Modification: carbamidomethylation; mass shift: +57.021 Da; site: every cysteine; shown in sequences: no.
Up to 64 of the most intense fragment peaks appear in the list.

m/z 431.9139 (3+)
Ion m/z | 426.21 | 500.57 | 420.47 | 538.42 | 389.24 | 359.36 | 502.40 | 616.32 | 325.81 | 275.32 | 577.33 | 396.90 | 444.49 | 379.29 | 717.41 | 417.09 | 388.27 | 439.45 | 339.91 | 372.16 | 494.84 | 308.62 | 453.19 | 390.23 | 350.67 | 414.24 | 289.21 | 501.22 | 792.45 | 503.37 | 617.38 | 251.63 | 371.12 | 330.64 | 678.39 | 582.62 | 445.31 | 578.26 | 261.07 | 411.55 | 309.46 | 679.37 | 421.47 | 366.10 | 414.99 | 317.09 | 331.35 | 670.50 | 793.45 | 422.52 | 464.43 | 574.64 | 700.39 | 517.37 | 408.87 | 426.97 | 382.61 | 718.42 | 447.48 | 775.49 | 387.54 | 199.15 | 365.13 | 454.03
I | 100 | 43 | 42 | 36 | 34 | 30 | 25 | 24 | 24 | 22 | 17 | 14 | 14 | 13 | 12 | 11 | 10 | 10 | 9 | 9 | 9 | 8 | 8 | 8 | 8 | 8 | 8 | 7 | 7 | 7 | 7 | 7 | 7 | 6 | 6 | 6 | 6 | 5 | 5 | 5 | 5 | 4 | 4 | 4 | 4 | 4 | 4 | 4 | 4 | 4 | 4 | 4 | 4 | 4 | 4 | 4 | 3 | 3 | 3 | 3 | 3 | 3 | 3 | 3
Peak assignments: 389.24 is y3; 502.40 is y4; 616.32 is y5; 308.62 is y5^2+; 717.41 is y6; 359.36 is y6^2+; 408.87 is y7^2+; 365.13 is b3; 577.33 is b5; 289.21 is b5^2+; 678.39 is b6; 339.91 is b6^2+; 792.45 is b7; 396.90 is b7^2+; 453.19 is b8^2+; 517.37 is b9^2+; 372.16 is y3-NH3; 444.49 is b8-H2O^2+; 426.21 is p-H2O^3+; 390.23 is y3 isotope; 503.37 is y4 isotope; 578.26 is b5 isotope; 617.38 is y5 isotope; 718.42 is y6 isotope; 793.45 is b7 isotope
Peptide: LNHLVTNIQNK (near certain, 99%)
Mods: none
Molecular formula: C56H96N18O17
Calculated mass: 1292.7201 Da
Error: -0.2 ppm
Intensity explained: 51%
Bond coverage: 7 of 10
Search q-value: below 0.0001
Precursor neutral mass: 1292.720 Da

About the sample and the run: This one is from Eubacterium limosum. Experimental condition: strain: ATCC 8486; material: cells; medium: defined medium with 50 mM proline betaine; treatment: growth substrate proline betaine. Cleaved with trypsin. The mass spectrometer used for acquisition was Orbitrap Fusion. Fragment tolerance: 0.5 m/z.